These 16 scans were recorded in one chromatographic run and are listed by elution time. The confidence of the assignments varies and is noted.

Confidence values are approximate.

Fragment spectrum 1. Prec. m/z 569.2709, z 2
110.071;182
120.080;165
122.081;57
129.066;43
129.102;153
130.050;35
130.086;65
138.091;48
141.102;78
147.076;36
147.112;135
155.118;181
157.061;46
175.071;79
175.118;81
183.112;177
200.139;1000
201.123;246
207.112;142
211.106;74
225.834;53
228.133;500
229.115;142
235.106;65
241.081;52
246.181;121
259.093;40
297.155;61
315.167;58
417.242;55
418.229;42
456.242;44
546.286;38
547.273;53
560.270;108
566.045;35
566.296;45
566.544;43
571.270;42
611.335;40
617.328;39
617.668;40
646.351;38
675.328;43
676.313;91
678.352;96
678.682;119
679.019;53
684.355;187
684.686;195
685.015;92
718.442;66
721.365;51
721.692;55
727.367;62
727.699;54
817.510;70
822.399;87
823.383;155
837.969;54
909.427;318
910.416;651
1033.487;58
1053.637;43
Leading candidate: NLSFEEGN[+0.9840]VK (prob. 0.95)
Modifications: deamidation on N8
Formula: C49H76N12O19
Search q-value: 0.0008
Residues the ladder does not order: N1-L2, G7-N8
Peaks accounted for: 120.080 -> immonium F | 129.102 -> y1-H2O | 130.086 -> y1-NH3 | 147.112 -> y1 | 183.112 -> internal LS-H2O | 200.139 -> a2 | 201.123 -> internal LS | 207.112 -> internal SF-CO | 211.106 -> b2-NH3 | 228.133 -> b2 | 235.106 -> internal SF | 241.081 -> internal EE-H2O | 246.181 -> y2 | 259.093 -> internal EE | 297.155 -> b3-H2O | 315.167 -> b3 | 418.229 -> y4 | 547.273 -> y5 | 560.270 -> p-H2O++ | 676.313 -> y6 | 823.383 -> y7 | 910.416 -> y8

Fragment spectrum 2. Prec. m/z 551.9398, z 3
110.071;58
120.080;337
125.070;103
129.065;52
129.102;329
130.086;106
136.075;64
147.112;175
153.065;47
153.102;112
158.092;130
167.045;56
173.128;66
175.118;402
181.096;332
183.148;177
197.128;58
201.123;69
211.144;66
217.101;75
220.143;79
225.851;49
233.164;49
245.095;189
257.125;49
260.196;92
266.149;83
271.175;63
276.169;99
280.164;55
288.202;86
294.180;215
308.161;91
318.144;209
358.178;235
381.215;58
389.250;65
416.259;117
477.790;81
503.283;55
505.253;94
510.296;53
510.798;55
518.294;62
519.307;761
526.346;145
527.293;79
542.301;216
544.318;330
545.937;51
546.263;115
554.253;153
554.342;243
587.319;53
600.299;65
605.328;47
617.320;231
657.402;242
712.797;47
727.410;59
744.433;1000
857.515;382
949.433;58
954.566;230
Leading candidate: KFLESTD[-18.0106]SFNNELK (prob. 0.25) / KFLEST[-18.0106]DSFNNELK (prob. 0.25) / KFLESTDS[-18.0106]FNNELK (prob. 0.20)
Peaks accounted for for the first candidate: 120.080 -> immonium F | 129.102 -> y1-H2O | 130.086 -> y1-NH3 | 147.112 -> y1 | 260.196 -> y2 | 276.169 -> b2 | 389.250 -> b3 | 503.283 -> y4 | 518.294 -> b4 | 545.937 -> p-H2O+++ | 546.263 -> p-NH3+++ | 587.319 -> b5-H2O | 600.299 -> y5-NH3 | 605.328 -> b5 | 617.320 -> y5

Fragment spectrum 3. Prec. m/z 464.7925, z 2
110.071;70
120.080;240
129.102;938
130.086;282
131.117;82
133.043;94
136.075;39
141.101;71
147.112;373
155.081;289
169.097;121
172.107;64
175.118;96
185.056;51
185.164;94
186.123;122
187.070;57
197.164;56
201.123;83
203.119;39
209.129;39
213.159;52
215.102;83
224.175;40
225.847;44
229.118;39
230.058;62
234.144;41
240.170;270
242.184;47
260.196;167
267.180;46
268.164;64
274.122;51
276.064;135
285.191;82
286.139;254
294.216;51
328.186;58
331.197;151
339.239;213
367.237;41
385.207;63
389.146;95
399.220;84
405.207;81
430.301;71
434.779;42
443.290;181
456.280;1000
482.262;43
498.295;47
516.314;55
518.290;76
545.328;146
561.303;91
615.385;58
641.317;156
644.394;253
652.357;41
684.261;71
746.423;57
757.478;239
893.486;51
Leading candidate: [+43.0058]-KIVDAVIK (prob. 0.90)
Modifications: carbamylation on the N-terminus
Formula: C42H77N11O12
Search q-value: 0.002
Residues the ladder does not order: A5-V6
Peaks accounted for: 129.102 -> y1-H2O | 130.086 -> y1-NH3 | 147.112 -> y1 | 172.107 -> b1 | 242.184 -> y2-H2O | 260.196 -> y2 | 267.180 -> b2-H2O | 268.164 -> b2-NH3 | 285.191 -> b2 | 286.139 -> internal VDA | 328.186 -> internal IVD | 385.207 -> internal VDAV | 399.220 -> internal IVDA | 430.301 -> y4 | 456.280 -> p-NH3++ | 482.262 -> b4-NH3 | 545.328 -> y5 | 644.394 -> y6 | 757.478 -> y7

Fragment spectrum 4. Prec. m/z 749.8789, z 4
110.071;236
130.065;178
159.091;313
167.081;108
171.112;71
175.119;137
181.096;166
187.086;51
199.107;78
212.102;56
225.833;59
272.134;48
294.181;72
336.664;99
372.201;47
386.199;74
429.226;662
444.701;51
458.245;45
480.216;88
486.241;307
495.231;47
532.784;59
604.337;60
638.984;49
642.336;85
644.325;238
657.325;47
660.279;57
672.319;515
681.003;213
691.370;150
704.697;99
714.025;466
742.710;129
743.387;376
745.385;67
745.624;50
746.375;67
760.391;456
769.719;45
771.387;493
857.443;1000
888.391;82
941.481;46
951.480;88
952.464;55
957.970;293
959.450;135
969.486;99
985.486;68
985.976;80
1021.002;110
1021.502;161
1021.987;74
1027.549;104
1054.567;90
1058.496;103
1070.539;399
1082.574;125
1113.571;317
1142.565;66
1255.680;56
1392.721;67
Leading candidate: no confident match

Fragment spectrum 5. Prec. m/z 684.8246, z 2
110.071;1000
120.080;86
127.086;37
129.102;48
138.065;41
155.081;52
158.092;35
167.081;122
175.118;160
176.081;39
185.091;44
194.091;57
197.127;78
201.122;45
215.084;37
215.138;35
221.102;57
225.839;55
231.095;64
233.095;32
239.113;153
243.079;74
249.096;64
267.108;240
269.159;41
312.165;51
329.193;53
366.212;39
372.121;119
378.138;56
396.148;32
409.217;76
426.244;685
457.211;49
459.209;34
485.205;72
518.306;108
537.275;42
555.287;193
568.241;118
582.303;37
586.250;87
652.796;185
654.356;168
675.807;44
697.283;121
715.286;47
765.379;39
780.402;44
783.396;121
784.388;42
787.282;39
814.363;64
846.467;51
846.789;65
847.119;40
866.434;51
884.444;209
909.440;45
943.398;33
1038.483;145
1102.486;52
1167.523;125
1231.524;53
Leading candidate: EME[-18.0106]ITEVEPPGR (prob. 0.45) / E[-18.0106]MEITEVEPPGR (prob. 0.40)
Peaks accounted for for the first candidate: 127.086 -> internal PG-CO | 155.081 -> internal PG | 158.092 -> y1-NH3 | 175.118 -> y1 | 197.127 -> internal IT-H2O | 215.138 -> internal IT | 231.095 -> internal TE | 233.095 -> a2 | 243.079 -> b2-H2O | 312.165 -> y3-NH3 | 329.193 -> y3 | 372.121 -> b3 | 409.217 -> y4-NH3 | 426.244 -> y4 | 457.211 -> a4 | 459.209 -> internal TEVE | 485.205 -> b4 | 537.275 -> y5-H2O | 555.287 -> y5 | 568.241 -> b5-H2O | 586.250 -> b5 | 654.356 -> y6 | 697.283 -> b6-H2O | 765.379 -> y7-H2O | 783.396 -> y7 | 814.363 -> b7 | 866.434 -> y8-H2O | 884.444 -> y8 | 943.398 -> b8

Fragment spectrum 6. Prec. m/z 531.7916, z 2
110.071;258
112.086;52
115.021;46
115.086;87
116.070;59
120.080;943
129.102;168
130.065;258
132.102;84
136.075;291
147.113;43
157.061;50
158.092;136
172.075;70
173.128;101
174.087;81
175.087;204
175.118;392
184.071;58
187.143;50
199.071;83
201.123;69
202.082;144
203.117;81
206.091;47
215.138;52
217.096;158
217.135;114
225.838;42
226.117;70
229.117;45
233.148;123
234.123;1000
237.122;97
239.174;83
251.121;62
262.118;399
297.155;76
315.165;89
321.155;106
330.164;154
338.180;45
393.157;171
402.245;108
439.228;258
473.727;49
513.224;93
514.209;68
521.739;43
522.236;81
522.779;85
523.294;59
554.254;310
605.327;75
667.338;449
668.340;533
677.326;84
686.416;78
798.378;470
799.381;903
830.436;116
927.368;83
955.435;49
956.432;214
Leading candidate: KLEFSPQTL (prob. 0.35)
Peaks accounted for: 120.080 -> immonium F | 132.102 -> y1 | 215.138 -> y2-H2O | 233.148 -> y2 | 605.327 -> b5 | 830.436 -> b7

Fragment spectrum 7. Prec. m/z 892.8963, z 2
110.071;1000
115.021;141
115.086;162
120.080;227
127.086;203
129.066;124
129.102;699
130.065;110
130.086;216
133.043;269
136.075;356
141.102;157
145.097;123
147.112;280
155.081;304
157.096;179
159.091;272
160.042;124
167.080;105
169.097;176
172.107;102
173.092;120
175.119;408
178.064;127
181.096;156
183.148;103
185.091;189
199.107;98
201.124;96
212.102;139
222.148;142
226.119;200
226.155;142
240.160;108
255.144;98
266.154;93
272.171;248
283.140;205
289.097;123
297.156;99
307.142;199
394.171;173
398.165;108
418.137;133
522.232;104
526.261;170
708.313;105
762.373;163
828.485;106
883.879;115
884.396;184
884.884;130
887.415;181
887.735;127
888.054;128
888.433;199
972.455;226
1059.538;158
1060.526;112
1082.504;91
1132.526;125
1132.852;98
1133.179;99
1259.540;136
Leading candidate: KPGQN[+0.9840]FMC[+57.0215]LWQSC[+57.0215]K (prob. 0.95)
Modifications: deamidation on N5, carbamidomethylation on C8 and carbamidomethylation on C13
Formula: C77H117N21O22S3
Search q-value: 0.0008
Residues the ladder does not order: K1-P2, G3-N5, F6-L9
Peaks accounted for: 120.080 -> immonium F | 129.102 -> y1-H2O | 130.086 -> y1-NH3 | 133.043 -> immonium C(cam) | 147.112 -> y1 | 159.091 -> immonium W | 226.155 -> b2 | 283.140 -> internal PGQ | 307.142 -> y2 | 394.171 -> y3 | 398.165 -> internal PGQN[+0.9840] | 522.232 -> y4 | 526.261 -> b5 | 708.313 -> y5 | 1259.540 -> y9

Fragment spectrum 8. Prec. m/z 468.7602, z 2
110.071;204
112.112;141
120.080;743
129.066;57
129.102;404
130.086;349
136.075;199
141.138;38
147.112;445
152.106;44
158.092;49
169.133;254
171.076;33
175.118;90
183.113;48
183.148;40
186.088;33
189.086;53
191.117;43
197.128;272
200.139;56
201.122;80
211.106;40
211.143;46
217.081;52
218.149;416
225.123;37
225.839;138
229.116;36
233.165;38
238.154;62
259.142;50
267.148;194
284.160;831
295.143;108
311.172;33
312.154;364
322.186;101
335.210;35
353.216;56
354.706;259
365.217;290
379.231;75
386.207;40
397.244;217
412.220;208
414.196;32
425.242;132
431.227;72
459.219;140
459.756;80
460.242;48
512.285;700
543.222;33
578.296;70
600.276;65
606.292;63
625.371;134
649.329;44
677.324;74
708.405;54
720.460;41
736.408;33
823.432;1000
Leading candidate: LDT[-18.0106]IFFAK (prob. 0.70) / LD[-18.0106]TIFFAK (prob. 0.15)
Peaks accounted for for the first candidate: 120.080 -> immonium F | 129.102 -> y1-H2O | 130.086 -> y1-NH3 | 147.112 -> y1 | 169.133 -> internal T[-18.0106]I-CO | 197.128 -> internal T[-18.0106]I | 200.139 -> y2-H2O | 201.122 -> a2 | 211.106 -> b2-H2O | 218.149 -> y2 | 229.116 -> b2 | 267.148 -> internal FF-CO | 284.160 -> a3 | 295.143 -> internal FF | 312.154 -> b3 | 354.706 -> y6++ | 365.217 -> y3 | 397.244 -> a4 | 412.220 -> y7++ | 425.242 -> b4 | 459.219 -> internal DT[-18.0106]IF | 459.756 -> p-H2O++ | 512.285 -> y4 | 625.371 -> y5 | 708.405 -> y6 | 823.432 -> y7

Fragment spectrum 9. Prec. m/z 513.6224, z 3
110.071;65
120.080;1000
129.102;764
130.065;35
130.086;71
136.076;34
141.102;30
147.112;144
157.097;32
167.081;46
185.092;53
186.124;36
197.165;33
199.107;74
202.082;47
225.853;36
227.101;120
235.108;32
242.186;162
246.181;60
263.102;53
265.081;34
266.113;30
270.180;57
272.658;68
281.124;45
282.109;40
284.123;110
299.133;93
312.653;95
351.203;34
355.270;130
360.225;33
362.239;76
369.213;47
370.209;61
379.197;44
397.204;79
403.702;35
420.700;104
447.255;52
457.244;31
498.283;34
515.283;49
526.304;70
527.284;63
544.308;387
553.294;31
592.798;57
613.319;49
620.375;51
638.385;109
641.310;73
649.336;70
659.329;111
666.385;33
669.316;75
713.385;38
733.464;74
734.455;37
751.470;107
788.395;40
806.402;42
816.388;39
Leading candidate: no peptide assigned

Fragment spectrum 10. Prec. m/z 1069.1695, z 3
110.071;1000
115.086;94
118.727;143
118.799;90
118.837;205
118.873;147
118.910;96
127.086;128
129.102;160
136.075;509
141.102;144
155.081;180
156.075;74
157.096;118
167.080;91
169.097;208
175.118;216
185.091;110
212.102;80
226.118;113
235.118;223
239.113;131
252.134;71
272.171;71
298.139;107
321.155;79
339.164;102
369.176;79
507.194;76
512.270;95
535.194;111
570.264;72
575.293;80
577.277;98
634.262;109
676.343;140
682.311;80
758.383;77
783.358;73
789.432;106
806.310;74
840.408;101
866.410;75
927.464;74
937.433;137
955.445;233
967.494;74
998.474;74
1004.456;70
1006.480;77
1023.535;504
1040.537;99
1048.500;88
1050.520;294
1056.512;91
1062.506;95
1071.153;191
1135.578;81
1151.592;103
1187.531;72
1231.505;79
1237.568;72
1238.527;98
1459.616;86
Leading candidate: SM[+15.9949]YHVGDYVYVEPAEANLQPHIVC[+57.0215]IER (prob. 0.90)
Modifications: oxidation on M2 and carbamidomethylation on C24
Formula: C142H213N37O44S2
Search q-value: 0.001
Cleavage: one end was not made by the enzyme
Residues the ladder does not order: S1-H4, G6-D7, Y8-Y10, V11-E12, P13-L18, P20-H21, C24-E26
Peaks accounted for: 110.071 -> immonium H | 136.075 -> immonium Y | 175.118 -> y1 | 298.139 -> internal EPA | 369.176 -> internal PAEA | 512.270 -> y8++ | 535.194 -> b4 | 570.264 -> b5-CH4SO | 577.277 -> y4 | 634.262 -> b5 | 676.343 -> y5 | 789.432 -> y6 | 806.310 -> b7 | 1023.535 -> y8 | 1151.592 -> y9 | 1231.505 -> b10 | 1459.616 -> b12

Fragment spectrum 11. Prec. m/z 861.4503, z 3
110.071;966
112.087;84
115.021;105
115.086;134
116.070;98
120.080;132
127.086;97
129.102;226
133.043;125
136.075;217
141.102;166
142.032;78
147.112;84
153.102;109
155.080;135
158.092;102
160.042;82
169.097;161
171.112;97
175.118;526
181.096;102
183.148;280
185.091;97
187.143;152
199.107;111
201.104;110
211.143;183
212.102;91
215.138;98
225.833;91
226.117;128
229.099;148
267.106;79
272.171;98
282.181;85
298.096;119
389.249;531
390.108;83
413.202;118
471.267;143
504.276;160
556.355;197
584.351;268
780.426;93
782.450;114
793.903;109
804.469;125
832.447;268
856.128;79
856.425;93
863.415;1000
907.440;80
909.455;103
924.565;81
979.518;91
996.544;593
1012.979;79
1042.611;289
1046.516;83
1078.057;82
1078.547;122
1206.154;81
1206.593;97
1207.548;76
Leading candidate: RLSNLPTVDPIAVC[+57.0215]HELYN[+0.9840]TIR (prob. 0.90)
Modifications: carbamidomethylation on C14 and deamidation on N19
Formula: C113H184N32O35S
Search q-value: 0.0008
Residues the ladder does not order: R1-N4, P6-T7, V8-D9, P10-C14, H15-E16, L17-Y18, T20-I21
Peaks accounted for: 110.071 -> immonium H | 112.087 -> immonium R-NH3 | 127.086 -> b2-NH3++ | 133.043 -> immonium C(cam) | 136.075 -> immonium Y | 158.092 -> y1-NH3 | 175.118 -> y1 | 282.181 -> internal PIA | 389.249 -> y3 | 413.202 -> internal PTVD | 471.267 -> b4 | 504.276 -> y4 | 556.355 -> a5 | 584.351 -> b5 | 780.426 -> y6 | 782.450 -> b7 | 793.903 -> y13++ | 979.518 -> b9-NH3 | 996.544 -> b9 | 1046.516 -> y8

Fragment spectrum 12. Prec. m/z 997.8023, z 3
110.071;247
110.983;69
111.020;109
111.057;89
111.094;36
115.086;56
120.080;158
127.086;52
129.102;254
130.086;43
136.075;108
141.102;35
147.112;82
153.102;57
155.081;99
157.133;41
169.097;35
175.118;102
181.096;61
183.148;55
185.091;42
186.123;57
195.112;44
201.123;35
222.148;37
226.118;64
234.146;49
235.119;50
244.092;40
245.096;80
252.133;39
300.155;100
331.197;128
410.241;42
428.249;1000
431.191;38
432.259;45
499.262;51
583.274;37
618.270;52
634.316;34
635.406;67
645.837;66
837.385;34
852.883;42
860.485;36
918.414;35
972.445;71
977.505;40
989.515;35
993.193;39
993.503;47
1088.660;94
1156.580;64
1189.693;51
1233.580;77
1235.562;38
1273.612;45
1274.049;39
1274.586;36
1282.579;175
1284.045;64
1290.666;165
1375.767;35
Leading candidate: VDRQPS[+79.9663]GDSGLAAETSAISQDLEGVPPSK (prob. 0.35) / VDRQPSGDSGLAAETS[+79.9663]AISQDLEGVPPSK (prob. 0.30) / VDRQPSGDS[+79.9663]GLAAETSAISQDLEGVPPSK (prob. 0.10)
Peaks accounted for for the first candidate: 129.102 -> y1-H2O | 130.086 -> y1-NH3 | 147.112 -> y1 | 234.146 -> y2 | 300.155 -> internal LEG | 331.197 -> y3 | 410.241 -> y4-H2O | 428.249 -> y4 | 499.262 -> b4 | 837.385 -> b8-H3PO4 | 918.414 -> b18++ | 1156.580 -> y11 | 1233.580 -> b25-H3PO4++ | 1282.579 -> b25++

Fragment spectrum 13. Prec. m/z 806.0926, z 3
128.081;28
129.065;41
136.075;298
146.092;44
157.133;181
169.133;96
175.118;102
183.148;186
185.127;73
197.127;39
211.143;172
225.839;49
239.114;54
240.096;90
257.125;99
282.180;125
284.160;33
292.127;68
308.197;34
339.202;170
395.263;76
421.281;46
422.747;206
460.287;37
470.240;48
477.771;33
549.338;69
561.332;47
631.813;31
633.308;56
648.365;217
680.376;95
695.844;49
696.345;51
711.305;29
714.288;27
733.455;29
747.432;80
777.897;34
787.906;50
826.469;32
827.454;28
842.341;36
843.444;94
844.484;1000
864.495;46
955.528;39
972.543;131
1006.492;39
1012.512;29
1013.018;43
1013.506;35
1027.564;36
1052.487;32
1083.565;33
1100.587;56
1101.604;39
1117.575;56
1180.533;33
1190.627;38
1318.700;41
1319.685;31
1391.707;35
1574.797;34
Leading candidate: unidentified

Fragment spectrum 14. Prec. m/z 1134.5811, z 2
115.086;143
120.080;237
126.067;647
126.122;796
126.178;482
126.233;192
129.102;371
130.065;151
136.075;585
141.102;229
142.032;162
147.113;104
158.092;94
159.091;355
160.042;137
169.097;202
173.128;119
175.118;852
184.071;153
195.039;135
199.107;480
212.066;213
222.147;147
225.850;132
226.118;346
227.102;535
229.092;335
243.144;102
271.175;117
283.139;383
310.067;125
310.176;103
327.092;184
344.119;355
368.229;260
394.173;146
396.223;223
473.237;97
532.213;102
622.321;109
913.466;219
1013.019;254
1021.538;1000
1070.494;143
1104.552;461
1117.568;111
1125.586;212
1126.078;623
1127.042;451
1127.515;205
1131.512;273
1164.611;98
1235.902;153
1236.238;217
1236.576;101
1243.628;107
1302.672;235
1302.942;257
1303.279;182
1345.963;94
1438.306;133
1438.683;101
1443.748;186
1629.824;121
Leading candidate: PEPAGGLWSIRPQNGWSFIR (prob. 0.60)
Peaks accounted for: 120.080 -> immonium F | 158.092 -> y1-NH3 | 159.091 -> immonium W | 175.118 -> y1 | 199.107 -> a2 | 226.118 -> internal PAG | 227.102 -> b2 | 271.175 -> y2-NH3 | 283.139 -> internal PAGG | 396.223 -> internal PAGGL | 622.321 -> b7 | 1013.019 -> y18-NH3++ | 1021.538 -> y18++ | 1104.552 -> y9 | 1125.586 -> p-H2O++ | 1126.078 -> p-NH3++ | 1164.611 -> b11 | 1243.628 -> y10-NH3 | 1443.748 -> y12-NH3 | 1629.824 -> y13-NH3

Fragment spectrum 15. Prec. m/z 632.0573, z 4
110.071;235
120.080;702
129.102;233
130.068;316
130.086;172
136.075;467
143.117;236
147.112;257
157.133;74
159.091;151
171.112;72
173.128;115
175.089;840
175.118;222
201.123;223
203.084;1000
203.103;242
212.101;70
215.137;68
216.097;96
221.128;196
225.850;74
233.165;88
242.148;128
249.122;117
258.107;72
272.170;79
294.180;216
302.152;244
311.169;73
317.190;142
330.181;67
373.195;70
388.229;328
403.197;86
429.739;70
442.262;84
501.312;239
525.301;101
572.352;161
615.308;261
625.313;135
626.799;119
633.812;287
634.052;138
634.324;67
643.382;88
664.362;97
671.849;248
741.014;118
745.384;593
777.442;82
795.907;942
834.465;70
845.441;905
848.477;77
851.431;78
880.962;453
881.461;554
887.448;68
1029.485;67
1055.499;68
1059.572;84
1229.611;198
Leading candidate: [+57.0215]-LSAITMALQYGSESEEDAALAAAR (prob. 0.30)
Peaks accounted for: 136.075 -> immonium Y | 143.117 -> a1 | 171.112 -> b1 | 175.118 -> y1 | 258.107 -> internal DAA | 311.169 -> b3-H2O | 317.190 -> y3 | 388.229 -> y4 | 442.262 -> b4 | 501.312 -> y5 | 525.301 -> b5-H2O | 572.352 -> y6 | 643.382 -> y7 | 745.384 -> b7 | 887.448 -> y9

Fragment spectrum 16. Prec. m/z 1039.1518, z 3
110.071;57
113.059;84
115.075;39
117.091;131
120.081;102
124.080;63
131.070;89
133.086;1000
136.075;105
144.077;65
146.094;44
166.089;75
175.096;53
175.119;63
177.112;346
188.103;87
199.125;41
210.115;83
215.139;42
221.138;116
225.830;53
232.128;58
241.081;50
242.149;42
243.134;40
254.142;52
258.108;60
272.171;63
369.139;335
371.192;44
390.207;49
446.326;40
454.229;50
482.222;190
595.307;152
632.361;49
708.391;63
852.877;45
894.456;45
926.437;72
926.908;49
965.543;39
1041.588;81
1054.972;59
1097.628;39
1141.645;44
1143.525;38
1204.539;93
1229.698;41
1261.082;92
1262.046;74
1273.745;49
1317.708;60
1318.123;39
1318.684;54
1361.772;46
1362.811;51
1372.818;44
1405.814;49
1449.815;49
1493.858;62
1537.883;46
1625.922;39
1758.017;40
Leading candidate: [-18.0106]-EEQLLLDAIEQFGFGNWEDMAAHVGASR (prob. 0.40)
Peaks accounted for: 110.071 -> immonium H | 120.081 -> immonium F | 175.119 -> y1 | 241.081 -> b2 | 369.139 -> b3 | 371.192 -> internal EQL | 390.207 -> y4 | 454.229 -> a4 | 482.222 -> b4 | 595.307 -> b5 | 708.391 -> b6 | 852.877 -> y16++ | 894.456 -> b8 | 1054.972 -> y19++ | 1143.525 -> y11 | 1204.539 -> y22++ | 1261.082 -> y23++

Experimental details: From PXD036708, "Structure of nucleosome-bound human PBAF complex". Species sampled: Homo sapiens. Recorded for this sample: strain: Expi293F; material: purified recombinant PBAF complex bound to acetylated nucleosome; treatment: DSS cross-linking with ADP-BeF3. Digestion protease: trypsin. MS/MS on Q Exactive, fragmentation by HCD.